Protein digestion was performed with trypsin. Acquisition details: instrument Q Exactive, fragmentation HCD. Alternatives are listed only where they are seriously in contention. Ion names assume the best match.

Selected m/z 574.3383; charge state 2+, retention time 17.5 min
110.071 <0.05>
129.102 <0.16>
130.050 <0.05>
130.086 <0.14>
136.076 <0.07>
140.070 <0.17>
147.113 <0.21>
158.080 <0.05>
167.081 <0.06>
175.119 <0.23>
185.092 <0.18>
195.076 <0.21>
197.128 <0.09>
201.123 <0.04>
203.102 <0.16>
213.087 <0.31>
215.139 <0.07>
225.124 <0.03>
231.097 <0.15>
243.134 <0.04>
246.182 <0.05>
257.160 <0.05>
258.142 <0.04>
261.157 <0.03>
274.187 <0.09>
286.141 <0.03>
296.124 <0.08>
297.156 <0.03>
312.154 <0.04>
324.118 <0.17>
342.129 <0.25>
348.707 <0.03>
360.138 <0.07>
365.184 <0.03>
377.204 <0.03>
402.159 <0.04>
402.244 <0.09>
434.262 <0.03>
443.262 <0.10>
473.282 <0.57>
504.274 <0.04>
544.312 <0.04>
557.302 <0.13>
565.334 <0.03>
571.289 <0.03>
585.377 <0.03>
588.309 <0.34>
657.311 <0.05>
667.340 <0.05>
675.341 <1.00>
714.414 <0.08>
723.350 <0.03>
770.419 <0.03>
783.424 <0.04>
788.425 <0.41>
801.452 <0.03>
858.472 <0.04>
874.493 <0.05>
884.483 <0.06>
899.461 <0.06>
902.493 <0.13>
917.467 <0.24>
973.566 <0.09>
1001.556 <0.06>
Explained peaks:
| m/z | ion |
|---|---|
| 147.113 | y1 |
| 246.182 | y2 |
| 434.262 | y4 |
| 585.377 | b5 |
| 714.414 | b6 |
| 801.452 | b7 |
| 902.493 | b8 |
| 1001.556 | b9 |
| 129.102 | y1-H2O |
| 130.086 | y1-NH3 |
| 973.566 | y9-H2O |
| 348.707 | b6-H2O^2+ |
| 884.483 | b8-H2O |
| 565.334 | prec-H2O^2+ |
Match: RLTITESTVK (prob. 90%)
PTMs: none
Precursor mass error: +1.1 ppm
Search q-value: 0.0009